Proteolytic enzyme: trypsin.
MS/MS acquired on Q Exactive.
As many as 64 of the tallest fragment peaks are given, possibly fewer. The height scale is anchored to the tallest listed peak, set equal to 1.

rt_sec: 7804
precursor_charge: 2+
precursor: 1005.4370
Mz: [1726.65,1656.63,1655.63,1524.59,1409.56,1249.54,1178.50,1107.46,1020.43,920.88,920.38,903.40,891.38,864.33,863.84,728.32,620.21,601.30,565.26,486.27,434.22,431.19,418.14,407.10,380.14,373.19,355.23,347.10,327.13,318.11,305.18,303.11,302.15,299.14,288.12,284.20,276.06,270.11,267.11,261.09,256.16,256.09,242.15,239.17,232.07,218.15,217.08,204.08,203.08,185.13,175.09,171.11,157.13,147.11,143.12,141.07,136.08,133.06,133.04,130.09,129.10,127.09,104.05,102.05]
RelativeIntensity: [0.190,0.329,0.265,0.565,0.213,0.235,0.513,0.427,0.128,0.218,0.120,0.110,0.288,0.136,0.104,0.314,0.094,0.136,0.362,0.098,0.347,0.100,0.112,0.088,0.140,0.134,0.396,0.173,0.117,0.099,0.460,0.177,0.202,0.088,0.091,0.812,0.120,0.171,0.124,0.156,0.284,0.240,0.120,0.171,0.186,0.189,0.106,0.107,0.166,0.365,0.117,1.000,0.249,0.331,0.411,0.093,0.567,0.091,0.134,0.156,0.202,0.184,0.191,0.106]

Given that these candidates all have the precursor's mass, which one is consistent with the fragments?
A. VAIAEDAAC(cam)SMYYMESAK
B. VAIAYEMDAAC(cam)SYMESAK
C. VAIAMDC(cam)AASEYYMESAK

Answer: C
Looking at matched b and y ions, we get 14 for A, 13 for B and 23 for C.

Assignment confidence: firm, 99%
What each peak is: {"y1": 147.11, "y2": 218.15, "y3": 305.18, "y4": 434.22, "y5": 565.26, "y6": 728.32, "y7": 891.38, "y8": 1020.43, "y9": 1107.46, "y10": 1178.50, "y11": 1249.54, "y12": 1409.56, "y13": 1524.59, "y14": 1655.63, "y15": 1726.65, "y15^2": 863.84, "y16^2": 920.38, "b2": 171.11, "b3": 284.20, "b4": 355.23, "b5": 486.27, "b6": 601.30, "b9": 903.40, "y1-18": 129.10, "y1-17": 130.09, "a2": 143.12, "internal AI-28": 157.13, "internal AM-28": 175.09, "internal AI": 185.13, "internal AM": 203.08, "internal C(cam)A-28": 204.08, "internal SE": 217.08, "internal C(cam)A": 232.07, "internal AIA": 256.16, "internal ME": 261.09, "internal ASE-18": 270.11, "internal DC(cam)": 276.06, "internal ASE": 288.12, "internal YY-28": 299.14, "internal C(cam)AA": 303.11, "internal AMD": 318.11, "internal YY": 327.13, "internal DC(cam)A": 347.10, "internal SEY": 380.14, "internal MDC(cam)": 407.10, "internal DC(cam)AA": 418.14, "internal IAMD": 431.19, "immonium E": 102.05, "immonium M": 104.05, "immonium C(cam)": 133.04, "immonium Y": 136.08, "y15^2+i": 864.33, "y16^2+i": 920.88, "y14+i": 1656.63}